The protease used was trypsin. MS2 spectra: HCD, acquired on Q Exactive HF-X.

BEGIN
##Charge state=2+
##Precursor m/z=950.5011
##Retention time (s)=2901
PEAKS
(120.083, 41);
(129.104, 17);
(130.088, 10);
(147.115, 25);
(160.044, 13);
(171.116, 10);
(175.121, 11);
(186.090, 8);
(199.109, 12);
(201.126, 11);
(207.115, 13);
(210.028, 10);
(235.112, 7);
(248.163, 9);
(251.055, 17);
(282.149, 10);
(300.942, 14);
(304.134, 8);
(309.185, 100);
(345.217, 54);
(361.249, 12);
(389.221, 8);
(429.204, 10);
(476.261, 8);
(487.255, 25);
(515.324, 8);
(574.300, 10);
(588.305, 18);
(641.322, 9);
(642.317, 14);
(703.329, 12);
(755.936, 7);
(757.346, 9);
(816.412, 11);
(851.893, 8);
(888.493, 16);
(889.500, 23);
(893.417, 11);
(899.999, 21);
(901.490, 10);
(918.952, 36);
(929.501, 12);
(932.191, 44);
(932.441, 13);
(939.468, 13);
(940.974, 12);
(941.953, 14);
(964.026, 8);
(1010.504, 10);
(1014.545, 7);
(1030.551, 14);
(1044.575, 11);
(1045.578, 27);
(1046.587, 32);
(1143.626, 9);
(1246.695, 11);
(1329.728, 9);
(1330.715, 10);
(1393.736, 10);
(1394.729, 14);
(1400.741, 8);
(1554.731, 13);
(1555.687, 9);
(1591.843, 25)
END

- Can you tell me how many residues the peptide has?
  Number of residues: 17.

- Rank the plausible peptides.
  PTTEAQELTLIDTPNEK (prob. 0.90)

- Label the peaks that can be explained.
  y1-H2O = 129.104, y1-NH3 = 130.088, y1 = 147.115, a2 = 171.116, b2 = 199.109, b3-H2O = 282.149, b4 = 429.204, y4 = 487.255, y5 = 588.305, y6 = 703.329, b7 = 757.346, y7 = 816.412, y8 = 929.501, y9 = 1030.551, y10 = 1143.626, y12 = 1400.741

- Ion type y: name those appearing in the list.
  y1, y4, y5, y6, y7, y8, y9, y10 and y12.